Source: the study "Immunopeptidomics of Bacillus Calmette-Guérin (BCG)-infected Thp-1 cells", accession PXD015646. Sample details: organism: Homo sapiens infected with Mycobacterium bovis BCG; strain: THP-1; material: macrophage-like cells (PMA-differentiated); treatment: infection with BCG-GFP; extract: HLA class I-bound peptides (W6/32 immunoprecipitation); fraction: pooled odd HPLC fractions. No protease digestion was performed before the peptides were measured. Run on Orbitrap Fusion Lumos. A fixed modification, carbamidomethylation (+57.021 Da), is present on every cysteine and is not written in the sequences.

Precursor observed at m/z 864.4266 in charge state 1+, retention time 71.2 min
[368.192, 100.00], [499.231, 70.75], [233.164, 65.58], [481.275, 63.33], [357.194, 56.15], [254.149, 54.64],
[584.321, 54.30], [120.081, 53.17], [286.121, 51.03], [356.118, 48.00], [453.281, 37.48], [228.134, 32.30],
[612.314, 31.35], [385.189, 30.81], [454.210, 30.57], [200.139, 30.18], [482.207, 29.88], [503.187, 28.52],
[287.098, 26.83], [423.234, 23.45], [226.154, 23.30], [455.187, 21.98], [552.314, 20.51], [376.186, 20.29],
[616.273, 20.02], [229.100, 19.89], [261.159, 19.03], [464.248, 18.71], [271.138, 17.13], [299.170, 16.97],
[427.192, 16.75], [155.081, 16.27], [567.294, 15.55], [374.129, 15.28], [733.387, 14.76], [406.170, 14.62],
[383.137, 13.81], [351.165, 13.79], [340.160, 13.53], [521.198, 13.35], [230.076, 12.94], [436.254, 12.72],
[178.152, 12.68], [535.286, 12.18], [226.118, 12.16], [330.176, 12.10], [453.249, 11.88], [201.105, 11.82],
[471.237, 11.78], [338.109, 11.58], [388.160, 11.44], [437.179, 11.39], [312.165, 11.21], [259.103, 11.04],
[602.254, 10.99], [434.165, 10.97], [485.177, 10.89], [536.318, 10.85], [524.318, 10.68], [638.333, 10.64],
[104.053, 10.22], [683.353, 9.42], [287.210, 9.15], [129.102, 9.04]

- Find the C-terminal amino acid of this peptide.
  Tyrosine (Y).

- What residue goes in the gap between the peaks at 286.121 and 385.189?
  The separation is 99.068, consistent with valine (V) at residue mass 99.068.

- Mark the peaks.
  733.387 is y7 | 229.100 is b2 +MP | 286.121 is b3 +G | 385.189 is b4 +V | 499.231 is b5 +N | 612.314 is b6 +I | 683.353 is b7 +A | 482.207 is b5-NH3 | 201.105 is a2 | 357.194 is a4 | 471.237 is a5 | 584.321 is a6 | 104.053 is imm. M

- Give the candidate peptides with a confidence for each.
  MPGVNIAY, probability 99%

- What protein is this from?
  Transcriptional repressor p66-beta (GATAD2B, Q8WXI9, Homo sapiens), residues 548 to 555.

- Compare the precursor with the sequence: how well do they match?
  Taking 864.4284 as the calculated m/z, the error equals -2.1 ppm.

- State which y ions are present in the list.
  y7.